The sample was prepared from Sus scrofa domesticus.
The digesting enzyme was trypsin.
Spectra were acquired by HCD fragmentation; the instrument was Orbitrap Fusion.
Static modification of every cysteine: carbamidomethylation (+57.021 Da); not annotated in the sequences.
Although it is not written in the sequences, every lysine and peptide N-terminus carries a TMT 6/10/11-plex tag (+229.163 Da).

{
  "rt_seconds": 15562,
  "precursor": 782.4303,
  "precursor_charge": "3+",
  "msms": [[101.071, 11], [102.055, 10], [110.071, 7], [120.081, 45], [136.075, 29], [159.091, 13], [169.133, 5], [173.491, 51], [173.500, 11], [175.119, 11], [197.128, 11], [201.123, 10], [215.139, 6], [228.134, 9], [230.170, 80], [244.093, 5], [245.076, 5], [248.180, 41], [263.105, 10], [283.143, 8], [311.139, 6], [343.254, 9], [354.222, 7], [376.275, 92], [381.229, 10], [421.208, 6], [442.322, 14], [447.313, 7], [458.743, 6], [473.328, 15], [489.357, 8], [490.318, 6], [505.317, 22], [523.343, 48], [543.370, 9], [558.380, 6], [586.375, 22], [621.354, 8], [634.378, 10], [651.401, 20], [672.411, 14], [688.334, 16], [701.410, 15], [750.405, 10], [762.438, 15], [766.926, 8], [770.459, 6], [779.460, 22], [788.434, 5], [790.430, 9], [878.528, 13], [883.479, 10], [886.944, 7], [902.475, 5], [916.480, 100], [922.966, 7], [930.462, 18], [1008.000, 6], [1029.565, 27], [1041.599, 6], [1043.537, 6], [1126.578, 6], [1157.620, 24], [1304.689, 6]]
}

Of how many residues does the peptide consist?
Length: 15 residues.

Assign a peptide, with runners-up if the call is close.
LVTEEDIQFYVQQFK, probability 0.99

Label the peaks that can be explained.
101.071 -> imm. Q, 102.055 -> imm. E, 120.081 -> imm. F, 136.075 -> imm. Y, 201.123 -> internal VT, 228.134 -> internal VQ, 230.170 -> whole tag, 245.076 -> internal ED, 283.143 -> internal FY-CO, 311.139 -> internal FY, 343.254 -> b1, 376.275 -> y1, 442.322 -> b2, 523.343 -> y2, 543.370 -> b3, 634.378 -> y3-NH3, 651.401 -> y3, 672.411 -> b4, 762.438 -> y4-NH3, 779.460 -> y4, 878.528 -> y5, 916.480 -> b6, 1029.565 -> b7, 1041.599 -> y6, 1157.620 -> b8, 1304.689 -> b9